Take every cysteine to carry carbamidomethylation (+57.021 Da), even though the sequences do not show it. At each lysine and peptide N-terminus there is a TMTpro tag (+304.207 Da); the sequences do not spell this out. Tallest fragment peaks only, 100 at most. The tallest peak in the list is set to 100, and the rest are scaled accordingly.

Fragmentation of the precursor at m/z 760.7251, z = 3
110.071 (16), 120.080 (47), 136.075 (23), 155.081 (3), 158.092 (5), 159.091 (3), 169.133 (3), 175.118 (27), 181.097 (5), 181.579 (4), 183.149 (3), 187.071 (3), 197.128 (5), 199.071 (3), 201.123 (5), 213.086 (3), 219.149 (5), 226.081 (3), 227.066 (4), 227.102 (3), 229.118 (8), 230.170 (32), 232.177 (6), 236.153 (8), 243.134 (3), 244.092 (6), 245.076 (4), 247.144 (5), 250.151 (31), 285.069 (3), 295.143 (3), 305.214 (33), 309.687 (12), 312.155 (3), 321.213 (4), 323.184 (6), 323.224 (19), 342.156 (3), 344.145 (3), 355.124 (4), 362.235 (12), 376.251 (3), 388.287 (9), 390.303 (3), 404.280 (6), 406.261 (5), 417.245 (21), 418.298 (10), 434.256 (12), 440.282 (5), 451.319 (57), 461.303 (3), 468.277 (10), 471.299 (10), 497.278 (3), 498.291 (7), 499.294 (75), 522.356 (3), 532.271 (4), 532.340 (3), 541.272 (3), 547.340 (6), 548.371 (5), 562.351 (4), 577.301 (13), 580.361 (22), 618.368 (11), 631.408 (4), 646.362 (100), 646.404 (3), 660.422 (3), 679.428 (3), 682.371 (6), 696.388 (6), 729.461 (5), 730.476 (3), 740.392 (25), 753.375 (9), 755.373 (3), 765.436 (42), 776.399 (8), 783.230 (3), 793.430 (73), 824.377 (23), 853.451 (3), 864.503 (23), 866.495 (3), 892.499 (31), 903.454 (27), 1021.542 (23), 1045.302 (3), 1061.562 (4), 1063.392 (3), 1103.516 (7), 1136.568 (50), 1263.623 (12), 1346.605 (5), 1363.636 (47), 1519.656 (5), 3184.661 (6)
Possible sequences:
1. GHFFVEDQIYCEK | near certain
Modifications: only the fixed ones | Mass error: -0.3 ppm | Share of listed intensity explained: 61% | Backbone bonds with an ion: 11 of 12 | Organism: Mus musculus | Measured neutral mass: 2279.153 Da
Assignments:
451.319 y1
580.361 y2
740.392 y3
903.454 y4
362.235 b1
499.294 b2
250.151 b2++
646.362 b3
793.430 b4
892.499 b5
1021.542 b6
1136.568 b7
562.351 y2-H2O
471.299 a2
618.368 a3
765.436 a4
864.503 a5
201.123 internal-VE-CO
219.149 internal-FV-CO
227.066 internal-ED-H2O
229.118 internal-VE
244.092 internal-DQ
245.076 internal-ED
247.144 internal-FV
295.143 internal-FF
344.145 internal-VED
110.071 Imm-H
120.080 Imm-F
136.075 Imm-Y
305.214 whole tag

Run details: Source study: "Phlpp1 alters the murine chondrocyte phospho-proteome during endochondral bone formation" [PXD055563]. This sample is of Mus musculus origin. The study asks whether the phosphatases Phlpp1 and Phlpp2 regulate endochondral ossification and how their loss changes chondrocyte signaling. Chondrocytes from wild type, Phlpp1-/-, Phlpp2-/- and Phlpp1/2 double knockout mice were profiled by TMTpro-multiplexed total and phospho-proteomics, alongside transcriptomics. Sample details: material: chondrocytes; extract: total protein (unenriched); fraction: 03. Protease used: trypsin. Recorded on Orbitrap Fusion Lumos.